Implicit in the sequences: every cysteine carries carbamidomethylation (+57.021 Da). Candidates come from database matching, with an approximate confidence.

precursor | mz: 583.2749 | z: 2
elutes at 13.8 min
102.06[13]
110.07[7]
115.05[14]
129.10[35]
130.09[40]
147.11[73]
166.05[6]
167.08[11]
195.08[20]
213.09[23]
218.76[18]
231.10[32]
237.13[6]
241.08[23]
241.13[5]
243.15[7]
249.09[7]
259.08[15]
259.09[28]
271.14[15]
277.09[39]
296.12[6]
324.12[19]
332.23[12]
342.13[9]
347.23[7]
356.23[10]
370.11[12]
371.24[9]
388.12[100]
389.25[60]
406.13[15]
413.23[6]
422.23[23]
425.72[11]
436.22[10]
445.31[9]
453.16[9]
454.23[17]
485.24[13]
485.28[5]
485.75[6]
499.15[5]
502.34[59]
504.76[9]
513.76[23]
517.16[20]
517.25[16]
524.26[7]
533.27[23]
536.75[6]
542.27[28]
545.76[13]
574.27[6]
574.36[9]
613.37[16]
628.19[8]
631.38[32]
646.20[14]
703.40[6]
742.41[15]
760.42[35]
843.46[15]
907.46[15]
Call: EEM[+15.9949]EELK[+114.0429]K
Certainty: 99%
PTMs: oxidation on M3 and a diglycine remnant of ubiquitin on K7
Formula: C47H80N12O20S
Calculated monoisotopic mass: 1164.5333 Da
Bonds covered: 6 of 7
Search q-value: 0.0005
Protein's organism: Homo sapiens
Residues whose order the peaks leave open: none
Assignments:
102.06	a1
129.10	y1-H2O
130.09	y1-NH3
147.11	y1
231.10	a2
241.08	b2-H2O
249.09	internal EM[+15.9949]-CO
259.08	internal EM[+15.9949]-H2O
259.09	b2
277.09	internal EM[+15.9949]
342.13	b3-CH4SO
356.23	internal LK[+114.0429]
371.24	y2-H2O
388.12	b3-H2O
389.25	y2
406.13	b3
422.23	y6-CH4SO++
454.23	y6++
502.34	y3
517.16	b4-H2O
574.27	precursor-H2O++
613.37	y4-H2O
631.38	y4
646.20	b5-H2O
742.41	y5-H2O
760.42	y5
843.46	y6-CH4SO
907.46	y6

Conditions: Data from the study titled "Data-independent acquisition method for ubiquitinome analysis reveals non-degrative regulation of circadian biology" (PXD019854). organism=Homo sapiens. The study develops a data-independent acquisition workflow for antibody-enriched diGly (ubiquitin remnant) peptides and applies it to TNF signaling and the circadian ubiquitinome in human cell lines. Lysis in SDC buffer, reduction/alkylation, trypsin/LysC digestion; basic reversed-phase fractionation into 96 fractions concatenated into pools; K-ε-GG antibody diGly enrichment; nanoLC (50 cm C18) on Q Exactive HF-X, DDA Top12 HCD for library. The sample: strain: U2OS; material: cells; treatment: MG132 (proteasome inhibitor); dose: 10 µM; time: 4 h; medium: DMEM with 10% fetal bovine serum; extract: diGly (K-ε-GG) antibody enrichment; fraction: pool P2. Protein cleavage by trypsin. Which fragmentation method? HCD.